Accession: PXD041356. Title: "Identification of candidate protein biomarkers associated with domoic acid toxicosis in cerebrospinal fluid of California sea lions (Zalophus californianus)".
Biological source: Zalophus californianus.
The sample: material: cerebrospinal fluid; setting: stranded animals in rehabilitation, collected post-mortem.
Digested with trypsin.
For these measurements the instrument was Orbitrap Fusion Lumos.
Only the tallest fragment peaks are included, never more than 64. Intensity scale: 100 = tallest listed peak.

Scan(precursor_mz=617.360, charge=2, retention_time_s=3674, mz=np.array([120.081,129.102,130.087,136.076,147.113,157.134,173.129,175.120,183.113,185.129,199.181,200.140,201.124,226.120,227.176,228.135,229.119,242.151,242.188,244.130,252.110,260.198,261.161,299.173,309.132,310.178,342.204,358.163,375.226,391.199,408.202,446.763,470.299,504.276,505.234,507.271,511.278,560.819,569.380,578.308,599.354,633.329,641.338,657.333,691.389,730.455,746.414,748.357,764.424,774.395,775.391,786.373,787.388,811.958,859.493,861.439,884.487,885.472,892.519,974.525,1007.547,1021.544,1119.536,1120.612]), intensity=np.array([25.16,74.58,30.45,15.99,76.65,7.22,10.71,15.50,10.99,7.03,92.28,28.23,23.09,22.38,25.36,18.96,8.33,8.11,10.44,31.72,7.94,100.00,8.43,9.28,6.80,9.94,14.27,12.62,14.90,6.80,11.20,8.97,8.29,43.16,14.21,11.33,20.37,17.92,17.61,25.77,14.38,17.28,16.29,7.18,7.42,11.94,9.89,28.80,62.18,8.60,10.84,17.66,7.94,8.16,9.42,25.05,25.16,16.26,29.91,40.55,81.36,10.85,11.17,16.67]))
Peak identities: 147.113 (y1+), 260.198 (y2+), 375.226 (y3+), 764.424 (y6+), 892.519 (y7+), 446.763 (y7++), 1007.547 (y8+), 560.819 (y9++), 227.176 (b2+), 342.204 (b3+), 470.299 (b4+), 730.455 (b6+), 859.493 (b7+), 974.525 (b8+), 129.102 (y1-H2O+), 130.087 (y1-NH3+), 242.188 (y2-H2O+), 746.414 (y6-H2O+), 599.354 (b5-H2O+), 199.181 (a2+), 201.124 (internal LD-CO), 229.119 (internal LD), 244.130 (internal DK), 261.161 (internal FL), 358.163 (internal LED), 391.199 (internal DKF), 505.234 (internal FLED), 120.081 (Imm-F)
Shortlist:
1) LLDKFLEDIK 99%
Elemental formula: C58H96N12O17
Backbone bonds with an ion: 8 of 9
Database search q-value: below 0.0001
Observed mass: 1232.705 Da
Order not fixed by the main ion series: F5-L6
Likely also present: NHGVVALGDTVEEAFYK [z=3] - 252.110 (b2+), 309.132 (b3+), 310.178 (y2+), 408.202 (b4+), 507.271 (b5+), 578.308 (b6+), 657.333 (y5+), 691.389 (b7+), 786.373 (y6+)